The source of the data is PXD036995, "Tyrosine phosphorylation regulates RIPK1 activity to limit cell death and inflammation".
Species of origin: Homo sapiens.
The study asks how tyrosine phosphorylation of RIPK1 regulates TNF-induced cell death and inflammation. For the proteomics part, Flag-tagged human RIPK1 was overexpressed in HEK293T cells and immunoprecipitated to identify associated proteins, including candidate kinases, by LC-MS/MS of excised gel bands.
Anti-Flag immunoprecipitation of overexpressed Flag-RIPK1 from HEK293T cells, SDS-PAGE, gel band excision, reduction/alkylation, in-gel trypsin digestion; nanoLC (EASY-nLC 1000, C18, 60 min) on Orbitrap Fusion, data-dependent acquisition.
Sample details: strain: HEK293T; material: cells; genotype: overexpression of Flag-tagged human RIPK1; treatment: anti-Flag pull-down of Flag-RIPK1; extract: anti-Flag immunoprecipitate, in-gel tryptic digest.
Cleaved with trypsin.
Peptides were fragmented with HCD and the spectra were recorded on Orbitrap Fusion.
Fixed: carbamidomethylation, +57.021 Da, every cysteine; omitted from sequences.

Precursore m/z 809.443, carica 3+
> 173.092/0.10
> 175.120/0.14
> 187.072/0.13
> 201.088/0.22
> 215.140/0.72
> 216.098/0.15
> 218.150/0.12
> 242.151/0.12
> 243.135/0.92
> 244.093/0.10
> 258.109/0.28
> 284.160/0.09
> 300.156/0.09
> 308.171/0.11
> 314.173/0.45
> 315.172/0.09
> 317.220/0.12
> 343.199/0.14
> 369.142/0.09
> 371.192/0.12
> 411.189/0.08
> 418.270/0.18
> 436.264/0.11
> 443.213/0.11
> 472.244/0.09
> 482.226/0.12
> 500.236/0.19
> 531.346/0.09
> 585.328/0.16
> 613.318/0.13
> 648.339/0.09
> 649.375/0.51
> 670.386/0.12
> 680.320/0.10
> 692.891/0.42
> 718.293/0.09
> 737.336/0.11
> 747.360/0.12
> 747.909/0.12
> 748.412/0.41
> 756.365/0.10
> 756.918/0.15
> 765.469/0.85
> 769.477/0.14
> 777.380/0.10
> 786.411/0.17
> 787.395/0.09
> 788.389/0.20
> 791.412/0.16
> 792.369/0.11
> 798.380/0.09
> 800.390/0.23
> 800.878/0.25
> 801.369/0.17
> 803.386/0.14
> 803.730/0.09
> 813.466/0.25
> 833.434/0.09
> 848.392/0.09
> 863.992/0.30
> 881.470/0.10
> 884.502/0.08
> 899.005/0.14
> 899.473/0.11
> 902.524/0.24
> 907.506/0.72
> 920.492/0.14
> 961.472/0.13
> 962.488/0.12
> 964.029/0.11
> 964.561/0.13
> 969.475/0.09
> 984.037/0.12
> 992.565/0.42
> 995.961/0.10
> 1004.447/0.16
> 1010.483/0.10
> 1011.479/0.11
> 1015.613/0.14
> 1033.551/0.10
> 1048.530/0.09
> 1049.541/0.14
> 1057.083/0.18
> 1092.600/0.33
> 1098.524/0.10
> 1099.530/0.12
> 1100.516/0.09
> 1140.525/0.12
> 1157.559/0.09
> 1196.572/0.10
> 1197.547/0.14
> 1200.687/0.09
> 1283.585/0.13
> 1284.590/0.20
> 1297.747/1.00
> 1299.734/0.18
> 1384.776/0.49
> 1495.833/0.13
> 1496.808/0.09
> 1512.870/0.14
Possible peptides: {"LEAEGLSTLQSPGQLHPHLTVAK": 0.99}
Theoretical neutral mass: 2425.2965 Da
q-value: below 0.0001
Protein's organism: Homo sapiens
Observed mass: 2425.307 Da
Residues the ladder does not order: L1-E2, G13-Q14, P17-H18, A22-K23
Identified fragments:
internal EA-CO: 173.092
internal EG: 187.072
internal EA: 201.088
a2: 215.140
internal QS: 216.098
y2: 218.150
internal LQ: 242.151
b2: 243.135
internal AEG: 258.109
internal EGL: 300.156
b3: 314.173
y3: 317.220
internal TLQ: 343.199
internal AEGL: 371.192
y4: 418.270
b4: 443.213
a5: 472.244
b5-H2O: 482.226
b5: 500.236
y5: 531.346
a6: 585.328
b6: 613.318
y12++: 649.375
y13++: 692.891
y14-H2O++: 747.909
y14-NH3++: 748.412
y14++: 756.918
y7: 765.469
y15++: 813.466
y16++: 863.992
y8-H2O: 884.502
y8: 902.524
y17++: 907.506
y18++: 964.029
y19-NH3++: 984.037
y19++: 992.565
y9: 1015.613
y20++: 1057.083
y21++: 1092.600
y11: 1200.687
y12: 1297.747
y13: 1384.776